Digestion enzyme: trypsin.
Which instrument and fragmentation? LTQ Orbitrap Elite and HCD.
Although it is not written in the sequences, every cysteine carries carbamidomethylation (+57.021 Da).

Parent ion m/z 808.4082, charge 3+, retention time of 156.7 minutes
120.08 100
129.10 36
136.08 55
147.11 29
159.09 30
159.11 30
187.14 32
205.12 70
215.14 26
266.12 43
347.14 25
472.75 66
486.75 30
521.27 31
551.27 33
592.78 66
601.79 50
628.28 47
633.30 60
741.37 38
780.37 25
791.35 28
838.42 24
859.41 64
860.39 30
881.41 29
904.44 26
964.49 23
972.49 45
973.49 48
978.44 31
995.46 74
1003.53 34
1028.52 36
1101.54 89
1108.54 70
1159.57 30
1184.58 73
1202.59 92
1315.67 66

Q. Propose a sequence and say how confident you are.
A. MSQLERNIETIINTFHQYSV
Confidence: 99%

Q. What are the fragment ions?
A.
205.12 → y2
633.30 → y5
780.37 → y6
881.41 → y7
995.46 → y8
1108.54 → y9
347.14 → b3
859.41 → b7
972.49 → b8
486.75 → b8++
1101.54 → b9
551.27 → b9++
1202.59 → b10
601.79 → b10++
1315.67 → b11
964.49 → b16++
1028.52 → b17++
978.44 → y8-NH3
973.49 → y16-H2O++
1184.58 → b10-H2O
592.78 → b10-H2O++
187.14 → int. TI-CO
215.14 → int. TI
266.12 → int. HQ
120.08 → F immonium
136.08 → Y immonium

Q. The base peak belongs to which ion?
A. The peak at m/z 120.08 comes from F immonium, that is, the immonium ion of phenylalanine.

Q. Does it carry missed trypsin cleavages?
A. n = 1; after R6.